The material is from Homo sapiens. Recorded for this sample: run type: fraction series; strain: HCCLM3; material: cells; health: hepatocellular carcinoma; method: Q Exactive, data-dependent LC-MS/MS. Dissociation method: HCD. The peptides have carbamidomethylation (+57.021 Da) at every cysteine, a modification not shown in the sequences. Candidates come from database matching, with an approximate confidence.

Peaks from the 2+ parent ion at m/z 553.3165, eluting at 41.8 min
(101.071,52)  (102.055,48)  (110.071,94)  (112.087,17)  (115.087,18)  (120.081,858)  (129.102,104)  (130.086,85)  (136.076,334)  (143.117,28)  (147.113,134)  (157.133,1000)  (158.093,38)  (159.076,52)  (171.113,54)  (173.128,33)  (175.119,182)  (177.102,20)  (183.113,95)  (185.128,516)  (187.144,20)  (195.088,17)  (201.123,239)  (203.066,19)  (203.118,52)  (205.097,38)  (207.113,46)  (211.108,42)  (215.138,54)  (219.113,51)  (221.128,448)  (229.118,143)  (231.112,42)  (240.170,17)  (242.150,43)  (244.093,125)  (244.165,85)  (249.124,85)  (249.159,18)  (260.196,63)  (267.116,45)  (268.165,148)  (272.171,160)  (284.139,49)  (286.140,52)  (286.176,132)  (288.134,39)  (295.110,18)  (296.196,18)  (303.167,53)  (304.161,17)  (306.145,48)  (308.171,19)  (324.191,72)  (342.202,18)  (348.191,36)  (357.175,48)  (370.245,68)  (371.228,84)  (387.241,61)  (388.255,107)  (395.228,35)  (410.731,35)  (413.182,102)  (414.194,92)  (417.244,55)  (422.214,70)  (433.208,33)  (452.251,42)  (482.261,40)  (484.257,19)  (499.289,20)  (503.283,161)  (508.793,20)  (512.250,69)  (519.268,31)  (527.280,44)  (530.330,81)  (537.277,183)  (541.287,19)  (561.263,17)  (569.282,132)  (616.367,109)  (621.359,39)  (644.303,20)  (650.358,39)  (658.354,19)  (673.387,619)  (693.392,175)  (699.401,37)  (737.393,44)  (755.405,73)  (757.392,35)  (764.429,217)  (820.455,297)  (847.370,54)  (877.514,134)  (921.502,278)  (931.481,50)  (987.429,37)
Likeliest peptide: ALTFGLDQLK [about even, 50%]; or ALTFGLDQIK [about even, 50%]
Precursor neutral mass: 1104.618 Da
Ions assigned under the best match: 157.133: a2; 120.081: Imm-F; 673.387: y6; 185.128: b2; 221.128: internal-TF-CO; 820.455: y7; 921.502: y8; 201.123: internal-LD-CO; 503.283: y4; 268.165: b3-H2O; 229.118: internal-LD; 147.113: y1; 286.176: b3; 244.093: internal-DQ; 616.367: y5; 388.255: y3; 129.102: y1-H2O; 414.194: internal-GLDQ; 249.124: internal-TF; 130.086: y1-NH3; 371.228: y3-NH3; 370.245: y3-H2O; 260.196: y2; 171.113: internal-GL; 215.138: internal-LT; 286.140: internal-GLD; 101.071: Imm-Q; 306.145: internal-TFG; 357.175: internal-LDQ; 242.150: internal-QL; 231.112: internal-TF-H2O; 452.251: y8-H2O 2+; 288.134: internal-TFG-H2O; 205.097: internal-FG; 410.731: y7 2+; 433.208: internal-FGLD; 143.117: internal-GL-CO; 177.102: internal-FG-CO; 508.793: y9-H2O 2+; 187.144: internal-LT-CO